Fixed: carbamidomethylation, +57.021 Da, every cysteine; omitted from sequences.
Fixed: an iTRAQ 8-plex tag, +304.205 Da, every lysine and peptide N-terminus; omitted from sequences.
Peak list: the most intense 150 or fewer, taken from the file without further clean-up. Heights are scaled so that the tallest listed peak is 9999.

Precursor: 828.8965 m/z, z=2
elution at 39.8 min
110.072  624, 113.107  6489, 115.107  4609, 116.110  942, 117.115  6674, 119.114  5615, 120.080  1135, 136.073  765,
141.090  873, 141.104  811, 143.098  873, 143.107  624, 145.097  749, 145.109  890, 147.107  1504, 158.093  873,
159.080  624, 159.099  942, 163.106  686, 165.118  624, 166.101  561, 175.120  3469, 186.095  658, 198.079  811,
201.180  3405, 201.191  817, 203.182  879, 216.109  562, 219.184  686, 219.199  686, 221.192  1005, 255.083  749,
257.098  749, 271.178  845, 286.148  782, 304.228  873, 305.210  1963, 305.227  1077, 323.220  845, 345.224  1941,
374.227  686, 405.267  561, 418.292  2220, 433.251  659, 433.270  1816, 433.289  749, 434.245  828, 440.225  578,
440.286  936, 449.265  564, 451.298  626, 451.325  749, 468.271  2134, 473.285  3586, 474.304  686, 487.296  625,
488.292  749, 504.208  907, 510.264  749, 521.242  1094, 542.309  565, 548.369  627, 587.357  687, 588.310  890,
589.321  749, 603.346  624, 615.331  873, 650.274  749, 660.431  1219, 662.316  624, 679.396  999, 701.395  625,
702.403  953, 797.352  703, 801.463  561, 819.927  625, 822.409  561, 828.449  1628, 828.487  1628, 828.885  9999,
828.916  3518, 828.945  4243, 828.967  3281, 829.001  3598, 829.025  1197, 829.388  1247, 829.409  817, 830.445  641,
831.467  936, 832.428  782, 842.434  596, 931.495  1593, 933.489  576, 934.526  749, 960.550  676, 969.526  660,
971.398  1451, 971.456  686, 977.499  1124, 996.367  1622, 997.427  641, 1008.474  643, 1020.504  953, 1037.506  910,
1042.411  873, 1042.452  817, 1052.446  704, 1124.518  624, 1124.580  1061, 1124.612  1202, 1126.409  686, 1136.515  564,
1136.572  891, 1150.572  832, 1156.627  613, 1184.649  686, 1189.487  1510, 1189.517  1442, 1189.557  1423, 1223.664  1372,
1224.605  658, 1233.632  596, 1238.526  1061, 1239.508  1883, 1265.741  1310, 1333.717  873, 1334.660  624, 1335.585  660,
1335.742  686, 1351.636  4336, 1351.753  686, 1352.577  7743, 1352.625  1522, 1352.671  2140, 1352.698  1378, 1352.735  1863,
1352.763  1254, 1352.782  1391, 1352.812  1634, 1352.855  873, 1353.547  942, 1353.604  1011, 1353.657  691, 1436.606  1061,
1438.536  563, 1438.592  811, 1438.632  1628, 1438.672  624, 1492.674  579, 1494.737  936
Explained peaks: 175.120 y1 +R, 521.242 y3 +WC, 650.274 y4 +E, 797.352 y5 +F, 971.398 y7 +SS, 1042.452 y8 +A, 1189.517 y9 +F, 468.271 b1 +Y, 1136.572 b7, 158.093 y1-NH3, 504.208 y3-NH3, 842.434 b5-H2O, 440.286 a1, 587.357 a2, 136.073 immonium Y, 113.107 reporter ion, 115.107 reporter ion, 116.110 reporter ion, 117.115 reporter ion, 119.114 reporter ion
Leading candidate: YFASSFEWCR
Certainty: strong
Mods: only the fixed ones
Theoretical neutral mass: 1655.7709 Da
Intensity explained: 21%
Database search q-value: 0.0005
Precursor neutral mass: 1655.778 Da

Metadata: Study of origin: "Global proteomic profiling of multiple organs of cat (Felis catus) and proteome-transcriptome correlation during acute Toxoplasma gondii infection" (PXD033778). In terms of species, the sample is from Felis catus. Recorded for this sample: time: 7 days post-infection. Protein cleavage by trypsin. Instrument for these spectra: TripleTOF 5600.